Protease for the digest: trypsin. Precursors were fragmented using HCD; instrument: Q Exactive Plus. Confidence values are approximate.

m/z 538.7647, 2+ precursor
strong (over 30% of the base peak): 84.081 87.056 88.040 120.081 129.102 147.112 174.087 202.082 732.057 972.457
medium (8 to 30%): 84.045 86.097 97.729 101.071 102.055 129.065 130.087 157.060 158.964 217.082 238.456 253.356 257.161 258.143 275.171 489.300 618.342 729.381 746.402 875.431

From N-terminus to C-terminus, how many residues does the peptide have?
Number of residues: 9.

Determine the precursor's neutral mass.
From (m/z − 1.00728) × 2 we get 1075.515 Da.

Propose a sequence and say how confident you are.
NSEQETLQK, probability 0.99

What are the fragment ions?
147.11: y_1 | 275.17: y_2 | 489.30: y_4 | 618.34: y_5 | 746.40: y_6 | 875.43: y_7 | 202.08: b_2 | 129.10: y_1-18 | 130.09: y_1-17 | 257.16: y_2-18 | 258.14: y_2-17 | 729.38: y_6-17 | 87.06: a_1 | 174.09: a_2 | 217.08: internal SE | 84.05: immonium E-18 | 84.08: immonium K-17 | 86.10: immonium L/I | 101.07: immonium Q | 102.06: immonium E

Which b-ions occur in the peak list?
b2.

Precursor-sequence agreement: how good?
The error is +0.3 ppm relative to the theoretical m/z of 538.7646.

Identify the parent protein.
NBAS subunit of NRZ tethering complex (NBAS, A2RRP1), residues 1978 to 1986.

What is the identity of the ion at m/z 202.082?
m/z 202.082 = b_2; the first 2 residues (NS), charge 1+.